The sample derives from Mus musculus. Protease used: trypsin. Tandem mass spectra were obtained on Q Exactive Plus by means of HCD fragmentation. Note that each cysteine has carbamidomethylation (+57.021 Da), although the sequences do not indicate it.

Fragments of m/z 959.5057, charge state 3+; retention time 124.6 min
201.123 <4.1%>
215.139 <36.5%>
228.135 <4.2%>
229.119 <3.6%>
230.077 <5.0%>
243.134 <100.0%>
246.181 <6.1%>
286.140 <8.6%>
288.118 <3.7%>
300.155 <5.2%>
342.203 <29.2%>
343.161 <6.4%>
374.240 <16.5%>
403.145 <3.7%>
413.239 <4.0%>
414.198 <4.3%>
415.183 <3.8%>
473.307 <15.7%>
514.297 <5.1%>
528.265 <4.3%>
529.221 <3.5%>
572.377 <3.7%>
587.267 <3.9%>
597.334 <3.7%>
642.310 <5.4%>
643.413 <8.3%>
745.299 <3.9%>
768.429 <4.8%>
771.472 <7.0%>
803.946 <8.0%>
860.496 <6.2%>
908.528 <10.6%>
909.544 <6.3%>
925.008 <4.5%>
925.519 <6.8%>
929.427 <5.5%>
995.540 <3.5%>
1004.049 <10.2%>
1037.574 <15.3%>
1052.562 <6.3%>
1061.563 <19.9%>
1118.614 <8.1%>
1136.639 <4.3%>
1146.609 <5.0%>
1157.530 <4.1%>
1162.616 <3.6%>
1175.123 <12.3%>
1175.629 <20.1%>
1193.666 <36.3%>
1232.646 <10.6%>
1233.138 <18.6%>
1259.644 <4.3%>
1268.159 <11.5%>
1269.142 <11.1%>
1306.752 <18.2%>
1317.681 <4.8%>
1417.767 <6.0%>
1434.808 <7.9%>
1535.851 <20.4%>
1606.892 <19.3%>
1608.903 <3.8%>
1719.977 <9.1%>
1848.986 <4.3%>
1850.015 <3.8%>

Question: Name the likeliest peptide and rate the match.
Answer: LEVADGGLDSAELATQLGVEHQAVVGAVK - 0.99

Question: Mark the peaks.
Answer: {"y2+": 246.18, "y4+": 374.24, "y5+": 473.31, "y6+": 572.38, "y7+": 643.41, "y8+": 771.47, "y9+": 908.53, "y10+": 1037.57, "y11+": 1136.64, "y12+": 1193.67, "y12++": 597.33, "y13+": 1306.75, "y14+": 1434.81, "y15+": 1535.85, "y15++": 768.43, "y16+": 1606.89, "y16++": 803.95, "y17+": 1719.98, "y17++": 860.50, "y18++": 925.01, "y20++": 1004.05, "y21++": 1061.56, "y23++": 1146.61, "y24++": 1175.12, "y25++": 1232.65, "y26++": 1268.16, "y27++": 1317.68, "b2+": 243.13, "b3+": 342.20, "b4+": 413.24, "b5+": 528.27, "b7+": 642.31, "b12+": 1157.53, "y14-NH3+": 1417.77, "y20-NH3++": 995.54, "y21-H2O++": 1052.56, "y26-NH3++": 1259.64, "a2+": 215.14, "int(EV-CO)": 201.12, "int(GGL)": 228.14, "int(EV)": 229.12, "int(DGG)": 230.08, "int(VAD)": 286.14, "int(SAE)": 288.12, "int(EVA)": 300.16, "int(VADG)": 343.16, "int(DSAE)": 403.15, "int(EVAD)": 415.18, "y24++ M+1": 1175.63, "y25++ M+1": 1233.14}

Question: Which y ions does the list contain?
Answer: y2, y4, y5, y6, y7, y8, y9, y10, y11, y12, y13, y14, y15, y16, y17, y18, y20, y21, y23, y24, y25, y26 and y27.

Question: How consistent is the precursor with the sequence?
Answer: Calculated m/z 959.5048 implies an error of +0.9 ppm.